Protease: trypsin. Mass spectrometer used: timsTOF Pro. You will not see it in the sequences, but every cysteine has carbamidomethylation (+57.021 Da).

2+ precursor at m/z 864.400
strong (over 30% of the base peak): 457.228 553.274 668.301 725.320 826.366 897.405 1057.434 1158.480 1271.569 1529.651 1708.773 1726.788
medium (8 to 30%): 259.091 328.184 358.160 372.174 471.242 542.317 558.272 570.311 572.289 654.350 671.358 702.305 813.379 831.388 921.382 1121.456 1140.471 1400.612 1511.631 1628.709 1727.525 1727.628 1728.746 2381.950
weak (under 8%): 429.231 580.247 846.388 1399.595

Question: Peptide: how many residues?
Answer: Residue count: 16.

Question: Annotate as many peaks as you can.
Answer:
- internal-EE, 259.09
- b3, 328.18
- internal-VEE, 358.16
- internal-EEL, 372.17
- a4, 429.23
- b4, 457.23
- internal-VEEL, 471.24
- a5, 542.32
- y5, 553.27
- b5, 570.31
- y6, 668.30
- b6, 671.36
- y7, 725.32
- b7-H2O, 813.38
- y8, 826.37
- b7, 831.39
- y9, 897.41
- y10, 1057.43
- y11-H2O, 1140.47
- y11, 1158.48
- y12, 1271.57
- y13, 1400.61
- y14-H2O, 1511.63
- y14, 1529.65
- y15, 1628.71

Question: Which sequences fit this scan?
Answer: VVEELTCATGDGSAYR
Estimated confidence: almost certain
Lower-ranked matches: none found

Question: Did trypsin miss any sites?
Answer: Count: 0.

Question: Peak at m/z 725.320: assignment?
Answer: Identity of m/z 725.320: y7 - the last 7 residues (GDGSAYR), charge 1+.